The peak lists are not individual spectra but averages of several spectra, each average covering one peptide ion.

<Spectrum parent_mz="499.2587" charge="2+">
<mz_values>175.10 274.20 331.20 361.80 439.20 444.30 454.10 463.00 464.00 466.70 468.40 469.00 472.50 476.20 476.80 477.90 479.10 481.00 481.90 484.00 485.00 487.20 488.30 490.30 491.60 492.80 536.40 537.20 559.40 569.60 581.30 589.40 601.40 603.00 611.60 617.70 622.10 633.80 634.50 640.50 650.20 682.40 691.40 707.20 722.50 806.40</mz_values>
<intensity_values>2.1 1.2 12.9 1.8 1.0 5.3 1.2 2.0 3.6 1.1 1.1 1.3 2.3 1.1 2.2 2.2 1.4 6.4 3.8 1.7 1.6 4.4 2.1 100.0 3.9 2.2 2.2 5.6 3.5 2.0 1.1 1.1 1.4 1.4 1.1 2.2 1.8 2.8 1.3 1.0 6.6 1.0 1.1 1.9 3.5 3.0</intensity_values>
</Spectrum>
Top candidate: QFYDLGVR - 99%
Modifications: none; Explained intensity: 66%; Taxon: Schizosaccharomyces pombe; Order not shown by the fragments: Q1-F2, G6-V7
Explained peaks:
- 175.10: y1
- 331.20: y3
- 444.30: y4
- 490.30: p-H2O++
- 537.20: b4-NH3
- 559.40: y5
- 650.20: b5-NH3
- 722.50: y6
- 806.40: b7-NH3

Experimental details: The origin of the sample is Schizosaccharomyces pombe. Fragmentation = CID. The fragment scans are low resolution (about ±0.5 m/z).